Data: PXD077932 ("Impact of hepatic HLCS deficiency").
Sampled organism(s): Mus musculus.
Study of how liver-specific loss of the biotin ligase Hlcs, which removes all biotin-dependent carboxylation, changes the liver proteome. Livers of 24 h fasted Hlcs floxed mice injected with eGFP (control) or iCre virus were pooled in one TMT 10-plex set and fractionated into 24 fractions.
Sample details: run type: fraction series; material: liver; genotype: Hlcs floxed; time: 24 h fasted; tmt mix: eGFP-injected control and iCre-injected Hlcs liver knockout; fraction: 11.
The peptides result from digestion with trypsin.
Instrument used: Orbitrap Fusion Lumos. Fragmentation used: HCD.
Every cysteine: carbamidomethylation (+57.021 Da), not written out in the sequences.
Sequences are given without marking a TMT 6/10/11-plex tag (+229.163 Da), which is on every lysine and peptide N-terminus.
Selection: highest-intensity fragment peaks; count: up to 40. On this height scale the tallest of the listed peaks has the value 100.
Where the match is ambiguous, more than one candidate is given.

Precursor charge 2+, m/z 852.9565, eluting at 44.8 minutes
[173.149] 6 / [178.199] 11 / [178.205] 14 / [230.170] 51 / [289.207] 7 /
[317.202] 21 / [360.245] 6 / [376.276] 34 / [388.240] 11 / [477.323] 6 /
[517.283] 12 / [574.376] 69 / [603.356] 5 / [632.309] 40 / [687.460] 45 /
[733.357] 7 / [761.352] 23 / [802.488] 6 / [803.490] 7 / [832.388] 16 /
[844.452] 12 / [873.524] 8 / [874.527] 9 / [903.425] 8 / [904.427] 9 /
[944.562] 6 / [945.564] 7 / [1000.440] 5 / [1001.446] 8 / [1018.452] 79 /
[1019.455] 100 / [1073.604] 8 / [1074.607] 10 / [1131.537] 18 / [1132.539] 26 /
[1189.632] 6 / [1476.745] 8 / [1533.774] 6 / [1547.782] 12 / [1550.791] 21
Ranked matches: {"SAEDEAADLPTK": "firm"}
Modified residues: only the fixed ones | Chemical formula: C67[13C]8H123N15[15N]2O27 | Calculated mass: 1703.8983 Da | Precursor error: +0.1 ppm | Matched intensity: 79% | Measured neutral mass: 1703.898 Da | Order not fixed by the main ion series: none
Peak annotations:
[173.149] 6 <?> / [178.199] 11 <?> / [178.205] 14 <?> / [230.170] 51 <intact tag> / [289.207] 7 <a1+> /
[317.202] 21 <b1+> / [360.245] 6 <a2+> / [376.276] 34 <y1+> / [388.240] 11 <b2+> / [477.323] 6 <y2+> /
[517.283] 12 <b3+> / [574.376] 69 <y3+> / [603.356] 5 <?> / [632.309] 40 <b4+> / [687.460] 45 <y4+> /
[733.357] 7 <a5+> / [761.352] 23 <b5+> / [802.488] 6 <y5+> / [803.490] 7 <?> / [832.388] 16 <b6+> /
[844.452] 12 <?> / [873.524] 8 <y6+> / [874.527] 9 <?> / [903.425] 8 <b7+> / [904.427] 9 <b7+ isotope> /
[944.562] 6 <y7+> / [945.564] 7 <?> / [1000.440] 5 <b8-H2O+> / [1001.446] 8 <?> / [1018.452] 79 <b8+> /
[1019.455] 100 <b8+ isotope> / [1073.604] 8 <y8+> / [1074.607] 10 <y8+ isotope> / [1131.537] 18 <b9+> / [1132.539] 26 <?> /
[1189.632] 6 <?> / [1476.745] 8 <?> / [1533.774] 6 <?> / [1547.782] 12 <?> / [1550.791] 21 <?>